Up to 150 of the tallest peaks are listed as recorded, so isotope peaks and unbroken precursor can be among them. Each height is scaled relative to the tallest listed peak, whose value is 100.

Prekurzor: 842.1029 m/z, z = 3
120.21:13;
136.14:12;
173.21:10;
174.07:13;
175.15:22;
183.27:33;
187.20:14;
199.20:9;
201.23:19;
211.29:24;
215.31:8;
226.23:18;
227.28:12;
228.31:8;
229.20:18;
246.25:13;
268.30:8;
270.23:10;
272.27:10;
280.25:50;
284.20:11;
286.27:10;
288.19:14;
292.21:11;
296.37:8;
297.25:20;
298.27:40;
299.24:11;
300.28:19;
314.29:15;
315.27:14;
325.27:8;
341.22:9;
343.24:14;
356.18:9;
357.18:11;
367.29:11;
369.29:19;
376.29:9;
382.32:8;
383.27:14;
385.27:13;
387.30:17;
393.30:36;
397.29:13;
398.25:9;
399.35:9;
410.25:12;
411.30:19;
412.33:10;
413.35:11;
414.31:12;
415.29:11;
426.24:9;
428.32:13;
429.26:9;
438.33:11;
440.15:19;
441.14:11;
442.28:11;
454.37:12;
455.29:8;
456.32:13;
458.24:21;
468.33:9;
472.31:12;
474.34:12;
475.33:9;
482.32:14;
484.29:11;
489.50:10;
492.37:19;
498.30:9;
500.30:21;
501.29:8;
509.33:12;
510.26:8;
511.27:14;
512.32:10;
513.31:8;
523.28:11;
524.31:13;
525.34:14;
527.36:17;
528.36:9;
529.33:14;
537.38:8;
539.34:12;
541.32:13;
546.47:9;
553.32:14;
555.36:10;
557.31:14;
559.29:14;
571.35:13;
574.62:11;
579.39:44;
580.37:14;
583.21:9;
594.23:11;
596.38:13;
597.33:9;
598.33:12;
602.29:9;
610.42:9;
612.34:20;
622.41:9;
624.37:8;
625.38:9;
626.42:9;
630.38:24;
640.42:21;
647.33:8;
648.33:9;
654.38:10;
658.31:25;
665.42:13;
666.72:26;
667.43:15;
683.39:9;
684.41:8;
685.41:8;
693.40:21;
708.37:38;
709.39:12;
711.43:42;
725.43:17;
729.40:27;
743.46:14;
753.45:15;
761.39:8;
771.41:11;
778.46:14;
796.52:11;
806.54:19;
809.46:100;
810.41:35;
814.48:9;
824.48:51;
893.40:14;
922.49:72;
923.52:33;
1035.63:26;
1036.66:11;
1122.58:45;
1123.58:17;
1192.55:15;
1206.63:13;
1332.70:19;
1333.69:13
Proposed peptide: no peptide assigned
Precursor neutral mass: 2523.287 Da

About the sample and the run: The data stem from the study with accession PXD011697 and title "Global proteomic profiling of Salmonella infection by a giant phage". Conditions of this sample: organism: Salmonella enterica serovar Typhimurium; material: cells; medium: M9CA medium with glucose. The protease used was trypsin. MS instrument: Orbitrap Fusion Lumos. Fragment m/z values are accurate only to about 0.5.